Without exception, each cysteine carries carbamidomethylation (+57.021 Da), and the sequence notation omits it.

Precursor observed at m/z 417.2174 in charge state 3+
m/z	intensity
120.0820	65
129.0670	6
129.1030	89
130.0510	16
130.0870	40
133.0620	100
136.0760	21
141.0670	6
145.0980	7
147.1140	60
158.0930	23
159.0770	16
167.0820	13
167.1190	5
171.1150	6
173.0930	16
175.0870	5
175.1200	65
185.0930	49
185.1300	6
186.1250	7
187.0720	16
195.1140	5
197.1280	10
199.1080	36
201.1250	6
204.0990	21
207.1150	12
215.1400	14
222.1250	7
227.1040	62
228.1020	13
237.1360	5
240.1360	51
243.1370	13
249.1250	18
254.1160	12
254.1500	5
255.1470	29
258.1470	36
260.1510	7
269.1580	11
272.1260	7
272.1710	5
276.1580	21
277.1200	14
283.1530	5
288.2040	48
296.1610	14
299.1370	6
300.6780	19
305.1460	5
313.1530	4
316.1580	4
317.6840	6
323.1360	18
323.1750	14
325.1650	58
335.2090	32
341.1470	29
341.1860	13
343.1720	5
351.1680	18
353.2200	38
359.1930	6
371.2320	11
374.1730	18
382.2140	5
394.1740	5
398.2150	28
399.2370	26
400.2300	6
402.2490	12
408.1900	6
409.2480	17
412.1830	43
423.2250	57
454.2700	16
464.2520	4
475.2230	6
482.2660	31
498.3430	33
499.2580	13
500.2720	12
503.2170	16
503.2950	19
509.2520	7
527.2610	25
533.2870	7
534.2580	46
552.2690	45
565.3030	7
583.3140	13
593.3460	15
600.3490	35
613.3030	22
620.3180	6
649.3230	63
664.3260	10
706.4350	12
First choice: EKLETPEFEK
Match confidence: firm, 99%
Chemical formula: C56H88N12O20
Calculated monoisotopic mass: 1248.6238 Da
Matched intensity: 37%
Observed mass: 1248.630 Da
Residues the ladder does not order: E1-K2
Peak labels:
y_1-H2O 129.1030
immonium F 120.0820
y_5 649.3230
y_1 147.1140
y_5^2+ 325.1650
y_3 423.2250
b_2-H2O 240.1360
y_4-H2O 534.2580
y_4 552.2690
y_1-NH3 130.0870
b_3-H2O 353.2200
b_2 258.1470
b_4-H2O 482.2660
y_2 276.1580
PEF internal 374.1730
PEFE internal 503.2170
b_5-H2O 583.3140
b_4 500.2720
b_3 371.2320
TPEF internal 475.2230
y_5-H2O^2+ 316.1580

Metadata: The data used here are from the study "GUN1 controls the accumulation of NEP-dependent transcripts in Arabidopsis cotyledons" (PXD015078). The sample was obtained from Arabidopsis thaliana. Sample details: strain: Col-0; genotype: wild type; material: seedlings (cotyledons); treatment: lincomycin; time: 6 days after sowing; extract: soluble protein fraction. Enzyme: trypsin. For these measurements the instrument was Q Exactive.